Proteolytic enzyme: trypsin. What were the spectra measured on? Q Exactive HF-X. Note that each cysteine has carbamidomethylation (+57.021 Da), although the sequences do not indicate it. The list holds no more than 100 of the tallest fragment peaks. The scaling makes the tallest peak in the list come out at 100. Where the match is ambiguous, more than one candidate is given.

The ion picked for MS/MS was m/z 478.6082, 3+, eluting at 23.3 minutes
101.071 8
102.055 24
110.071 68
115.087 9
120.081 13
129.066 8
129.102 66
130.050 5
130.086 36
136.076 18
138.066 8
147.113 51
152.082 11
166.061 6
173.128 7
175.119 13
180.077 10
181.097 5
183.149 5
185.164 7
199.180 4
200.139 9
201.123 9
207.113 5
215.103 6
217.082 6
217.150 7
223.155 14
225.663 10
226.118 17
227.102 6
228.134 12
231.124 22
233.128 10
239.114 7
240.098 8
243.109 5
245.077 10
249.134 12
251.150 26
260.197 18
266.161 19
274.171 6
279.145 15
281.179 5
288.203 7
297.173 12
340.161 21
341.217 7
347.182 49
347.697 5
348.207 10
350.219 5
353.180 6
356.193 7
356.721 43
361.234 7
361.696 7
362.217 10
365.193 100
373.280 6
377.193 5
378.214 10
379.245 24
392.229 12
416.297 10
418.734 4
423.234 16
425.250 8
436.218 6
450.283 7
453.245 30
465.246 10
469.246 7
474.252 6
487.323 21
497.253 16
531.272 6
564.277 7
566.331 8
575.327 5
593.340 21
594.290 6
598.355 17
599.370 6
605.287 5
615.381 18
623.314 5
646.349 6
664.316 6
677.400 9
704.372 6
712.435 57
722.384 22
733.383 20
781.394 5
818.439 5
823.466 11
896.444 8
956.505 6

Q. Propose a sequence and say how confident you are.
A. KHLVDEPQNLIK - 99%

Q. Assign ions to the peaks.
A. 101.071 immonium Q, 102.055 immonium E, 110.071 immonium H, 129.102 y1-H2O, 130.086 y1-NH3, 147.113 y1, 249.134 b2-NH3, 260.197 y2, 266.161 b2, 297.173 b5 2+, 340.161 internal-PQN, 341.217 internal-NLI, 348.207 y6-NH3 2+, 350.219 internal-HLV, 353.180 b6-NH3 2+, 356.193 internal-QNL, 356.721 y6 2+, 361.234 b3-H2O, 361.696 b6 2+, 362.217 b3-NH3, 373.280 y3, 379.245 b3, 453.245 internal-PQNL, 465.246 b8-H2O 2+, 474.252 b8 2+, 487.323 y4, 531.272 b9 2+, 566.331 internal-PQNLI, 575.327 b5-H2O, 593.340 b5, 598.355 y5-NH3, 615.381 y5, 704.372 b6-H2O, 712.435 y6, 722.384 b6, 823.466 y7-H2O, 956.505 y8

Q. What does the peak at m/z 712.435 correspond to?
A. m/z 712.435 is labelled y6, which refers to the last 6 residues (PQNLIK), charge 1+.